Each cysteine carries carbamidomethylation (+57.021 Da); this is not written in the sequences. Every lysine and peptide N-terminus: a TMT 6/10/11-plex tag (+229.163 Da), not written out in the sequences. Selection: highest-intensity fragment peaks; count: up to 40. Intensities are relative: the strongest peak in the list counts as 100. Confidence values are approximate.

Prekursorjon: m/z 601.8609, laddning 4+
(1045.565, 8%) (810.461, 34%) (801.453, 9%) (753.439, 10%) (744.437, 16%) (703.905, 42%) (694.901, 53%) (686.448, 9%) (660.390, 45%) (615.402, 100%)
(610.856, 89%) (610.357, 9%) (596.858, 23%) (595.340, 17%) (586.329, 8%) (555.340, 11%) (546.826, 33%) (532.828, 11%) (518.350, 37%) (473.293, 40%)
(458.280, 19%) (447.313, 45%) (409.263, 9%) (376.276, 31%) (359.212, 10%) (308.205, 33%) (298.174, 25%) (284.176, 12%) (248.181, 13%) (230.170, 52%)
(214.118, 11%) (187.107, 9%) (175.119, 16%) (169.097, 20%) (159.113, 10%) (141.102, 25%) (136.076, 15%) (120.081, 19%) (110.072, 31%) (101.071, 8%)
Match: KTEQFQVSVNVAPAAK
Certainty: 99%
Mods: only the fixed ones | Share of listed intensity explained: 77% | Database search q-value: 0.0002 | Protein match: Inter-alpha-trypsin inhibitor heavy chain 4 (ITIH4, A0A8C0M760) | Protein positions: 198-213 | Organism: Canis lupus | Precursor neutral mass: 2403.414 Da | Order taken from the database: K1-E3, V11-A12
Identified fragments:
(1045.565, 8%) [n/a] (810.461, 34%) [b10^2] (801.453, 9%) [b10-H2O^2] (753.439, 10%) [b9^2] (744.437, 16%) [b9-H2O^2] (703.905, 42%) [b8^2] (694.901, 53%) [b8-H2O^2] (686.448, 9%) [n/a] (660.390, 45%) [b7^2] (615.402, 100%) [y4]
(610.856, 89%) [b6^2] (610.357, 9%) [n/a] (596.858, 23%) [n/a] (595.340, 17%) [n/a] (586.329, 8%) [n/a] (555.340, 11%) [n/a] (546.826, 33%) [b5^2] (532.828, 11%) [n/a] (518.350, 37%) [y3] (473.293, 40%) [b4^2]
(458.280, 19%) [n/a] (447.313, 45%) [y2] (409.263, 9%) [b3^2] (376.276, 31%) [y1] (359.212, 10%) [n/a] (308.205, 33%) [y4^2] (298.174, 25%) [n/a] (284.176, 12%) [n/a] (248.181, 13%) [n/a] (230.170, 52%) [cleaved tag]
(214.118, 11%) [int VN] (187.107, 9%) [int VS] (175.119, 16%) [n/a] (169.097, 20%) [int AP] (159.113, 10%) [int VS-CO] (141.102, 25%) [int AP-CO] (136.076, 15%) [n/a] (120.081, 19%) [imm F] (110.072, 31%) [n/a] (101.071, 8%) [imm Q]

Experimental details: The sample was obtained from Canis lupus familiaris. Plasma proteome profiles of dogs with pyometra, a uterine inflammatory disease from secondary bacterial infection, were compared with clinically healthy dogs. Six healthy and six affected bitches were analysed with TMT sixplex labelling, with a pooled internal standard in each set. Conditions of this sample: material: blood plasma. Proteolysis: trypsin. Tandem mass spectra were obtained on Q Exactive Plus.